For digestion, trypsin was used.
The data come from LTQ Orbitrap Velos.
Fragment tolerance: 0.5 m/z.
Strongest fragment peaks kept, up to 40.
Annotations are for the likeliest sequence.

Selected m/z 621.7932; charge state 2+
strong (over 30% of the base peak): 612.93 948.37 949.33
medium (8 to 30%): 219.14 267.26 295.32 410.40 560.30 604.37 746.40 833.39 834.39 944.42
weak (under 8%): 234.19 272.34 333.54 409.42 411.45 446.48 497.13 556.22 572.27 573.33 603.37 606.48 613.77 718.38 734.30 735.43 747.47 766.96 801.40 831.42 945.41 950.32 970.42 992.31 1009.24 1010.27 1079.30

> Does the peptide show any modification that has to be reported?
The answer is no.

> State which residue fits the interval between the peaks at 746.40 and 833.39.
Measured gap 86.99 versus residue mass 87.03: a match to serine (S).

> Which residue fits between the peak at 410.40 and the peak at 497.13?
The spacing of 86.73 matches serine (S), whose residue mass is 87.03.

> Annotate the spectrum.
y2 = 234.19; y4 = 446.48; y5 = 560.30; y6 = 746.40; y7 = 833.39; y8 = 948.37; b2 = 295.32; b3 = 410.40; b4 = 497.13; b8 = 1009.24; b8-NH3 = 992.31; a2 = 267.26; precursor-H2O^2 = 612.93; b3 M+1 = 411.45; y6 M+1 = 747.47; y7 M+1 = 834.39; y8 M+1 = 949.33; b8 M+1 = 1010.27

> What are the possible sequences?
1. YMDSWNLVSK	0.99